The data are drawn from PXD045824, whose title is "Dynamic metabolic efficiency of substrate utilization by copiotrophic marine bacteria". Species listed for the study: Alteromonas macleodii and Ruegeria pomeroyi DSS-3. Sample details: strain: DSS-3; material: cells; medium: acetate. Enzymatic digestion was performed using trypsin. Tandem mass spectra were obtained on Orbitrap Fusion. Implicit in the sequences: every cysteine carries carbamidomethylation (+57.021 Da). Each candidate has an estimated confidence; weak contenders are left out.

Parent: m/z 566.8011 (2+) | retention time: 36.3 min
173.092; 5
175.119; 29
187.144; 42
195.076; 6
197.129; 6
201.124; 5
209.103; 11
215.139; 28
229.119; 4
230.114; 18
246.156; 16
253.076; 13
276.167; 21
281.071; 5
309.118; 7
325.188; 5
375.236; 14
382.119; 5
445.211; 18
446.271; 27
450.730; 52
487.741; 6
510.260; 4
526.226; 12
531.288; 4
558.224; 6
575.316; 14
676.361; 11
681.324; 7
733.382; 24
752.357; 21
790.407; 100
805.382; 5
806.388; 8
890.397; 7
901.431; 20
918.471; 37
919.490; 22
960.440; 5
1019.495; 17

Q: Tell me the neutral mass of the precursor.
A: M = (m/z − 1.00728) × 2 = 1131.588 Da.

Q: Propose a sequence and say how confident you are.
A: ITQGGTEAVTR
ID confidence: 99%

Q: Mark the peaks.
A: 175.119 -> y1, 187.144 -> a2, 197.129 -> b2-H2O, 201.124 -> internal VT, 215.139 -> b2, 230.114 -> internal TQ, 276.167 -> y2, 325.188 -> b3-H2O, 375.236 -> y3, 446.271 -> y4, 450.730 -> y9-H2O 2+, 510.260 -> y10 2+, 575.316 -> y5, 676.361 -> y6, 733.382 -> y7, 790.407 -> y8, 901.431 -> y9-NH3, 918.471 -> y9

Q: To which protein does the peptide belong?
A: Citramalate synthase (SPO2130, Q5LRJ7, Ruegeria pomeroyi), residues 484 to 494.

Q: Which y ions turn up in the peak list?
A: y1, y2, y3, y4, y5, y6, y7, y8, y9 and y10.